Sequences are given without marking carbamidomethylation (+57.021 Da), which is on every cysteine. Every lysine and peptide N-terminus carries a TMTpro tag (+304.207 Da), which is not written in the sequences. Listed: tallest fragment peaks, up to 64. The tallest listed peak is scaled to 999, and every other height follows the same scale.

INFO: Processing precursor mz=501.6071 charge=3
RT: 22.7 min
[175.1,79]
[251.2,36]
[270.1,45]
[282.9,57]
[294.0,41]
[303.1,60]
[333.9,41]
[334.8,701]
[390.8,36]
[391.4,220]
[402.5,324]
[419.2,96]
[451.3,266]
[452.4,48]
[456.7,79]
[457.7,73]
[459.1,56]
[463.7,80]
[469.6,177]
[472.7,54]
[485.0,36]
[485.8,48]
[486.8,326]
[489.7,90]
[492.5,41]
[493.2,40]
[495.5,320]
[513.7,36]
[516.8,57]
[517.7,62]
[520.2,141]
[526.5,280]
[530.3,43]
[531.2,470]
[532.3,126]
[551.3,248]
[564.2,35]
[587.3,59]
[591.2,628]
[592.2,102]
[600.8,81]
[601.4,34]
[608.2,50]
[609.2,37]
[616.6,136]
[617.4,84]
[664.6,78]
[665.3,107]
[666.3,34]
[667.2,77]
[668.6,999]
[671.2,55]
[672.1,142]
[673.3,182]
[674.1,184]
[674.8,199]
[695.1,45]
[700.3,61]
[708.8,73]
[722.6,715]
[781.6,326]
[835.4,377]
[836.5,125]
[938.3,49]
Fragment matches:
y1	175.1
y2	303.1
y5²⁺	334.8
y6²⁺	391.4
y3	402.5
y7²⁺	456.7
b6²⁺	486.8
b2	520.2
y4	531.2
y4 13C	532.3
b7²⁺	551.3
b3	591.2
b3 13C	592.2
b8²⁺	600.8
b9²⁺	665.3
y5	668.6
b4	722.6
y6	781.6
b5	835.4
b5 13C	836.5
Matches:
- TNAMIHEVQR | 99%
Modifications: only the fixed ones | Chemical formula: C57[13C]7H108N18[15N]2O19S | Precursor error: -0.1 ppm | Protein: Cytochrome P450 2C54 (Cyp2c54, Q6XVG2) | Residues: 348-357 | Organism: Mus musculus | Neutral mass: 1501.799 Da | Peptide ends: one end was not made by the enzyme

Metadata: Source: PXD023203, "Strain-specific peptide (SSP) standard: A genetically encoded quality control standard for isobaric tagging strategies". This one is from Mus musculus. Conditions of this sample: material: liver; mixed channels: liver from 8 mouse strains (129S1/SvImJ, A/J, C57BL/6J, CAST/EiJ, NOD/ShiLtJ, NZO/HlLtJ, PWK/PhJ, WSB/EiJ). Peptides were generated by digestion with trypsin. These are CID spectra acquired on Orbitrap Eclipse. Fragments were measured at unit resolution, so match them within 0.5 m/z.